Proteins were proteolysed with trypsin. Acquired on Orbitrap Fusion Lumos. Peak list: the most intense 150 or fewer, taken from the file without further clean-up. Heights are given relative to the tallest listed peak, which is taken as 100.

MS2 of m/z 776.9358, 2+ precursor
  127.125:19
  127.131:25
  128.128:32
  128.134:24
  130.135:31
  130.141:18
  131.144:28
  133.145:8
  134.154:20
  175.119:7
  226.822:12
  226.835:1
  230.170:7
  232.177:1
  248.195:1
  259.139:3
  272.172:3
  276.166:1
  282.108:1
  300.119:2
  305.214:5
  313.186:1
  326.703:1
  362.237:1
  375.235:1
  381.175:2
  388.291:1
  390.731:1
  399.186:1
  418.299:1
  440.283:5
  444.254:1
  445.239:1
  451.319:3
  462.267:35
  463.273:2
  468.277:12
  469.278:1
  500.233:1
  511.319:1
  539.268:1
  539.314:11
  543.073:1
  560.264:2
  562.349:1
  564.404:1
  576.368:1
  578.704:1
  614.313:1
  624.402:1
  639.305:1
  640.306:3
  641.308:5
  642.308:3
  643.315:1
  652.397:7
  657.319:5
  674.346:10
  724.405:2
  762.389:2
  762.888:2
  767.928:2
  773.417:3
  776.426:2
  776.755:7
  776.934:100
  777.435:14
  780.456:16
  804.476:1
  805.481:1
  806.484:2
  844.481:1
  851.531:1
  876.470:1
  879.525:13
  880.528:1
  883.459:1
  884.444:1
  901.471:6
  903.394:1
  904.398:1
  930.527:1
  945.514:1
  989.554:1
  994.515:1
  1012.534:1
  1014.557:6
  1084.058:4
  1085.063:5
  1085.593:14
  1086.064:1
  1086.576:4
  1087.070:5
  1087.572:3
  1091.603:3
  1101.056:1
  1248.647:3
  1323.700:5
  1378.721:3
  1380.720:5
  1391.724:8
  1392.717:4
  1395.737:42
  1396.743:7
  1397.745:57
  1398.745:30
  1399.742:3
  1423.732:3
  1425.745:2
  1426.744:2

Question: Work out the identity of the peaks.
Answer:
175.119: y(1) +R
276.166: y(2) +T
375.235: y(3) +V
462.267: y(4) +S
674.346: y(6) +PD
773.417: y(7) +V
901.471: y(8) +Q
1014.557: y(9) +I
1085.593: y(10) +A
468.277: b(1) +(+304.21)-Y
539.314: b(2) +A
652.397: b(3) +I
780.456: b(4) +Q
879.525: b(5) +V
1091.603: b(7) +PD
259.139: y(2)-NH3
444.254: y(4)-H2O
445.239: y(4)-NH3
560.264: y(5)-NH3
657.319: y(6)-NH3
883.459: y(8)-H2O
884.444: y(8)-NH3
440.283: a(1)
511.319: a(2)
624.402: a(3)
851.531: a(5)
767.928: parent-H2O++
776.934: parent++
282.108: PDS-H2O internal
300.119: PDS internal
313.186: AIQ internal
399.186: VPDS internal
500.233: PDSVT internal
305.214: intact tag
127.125: reporter
127.131: reporter
128.128: reporter
128.134: reporter
130.135: reporter
130.141: reporter
131.144: reporter
133.145: reporter
134.154: reporter
463.273: y(4) isotope
469.278: b(1) isotope
777.435: parent++ isotope
880.528: b(5) isotope

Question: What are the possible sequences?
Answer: (+304.21)-YAIQVPDSVTR
Match probability: 0.99
Could also be: none close

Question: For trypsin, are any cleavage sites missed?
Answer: None.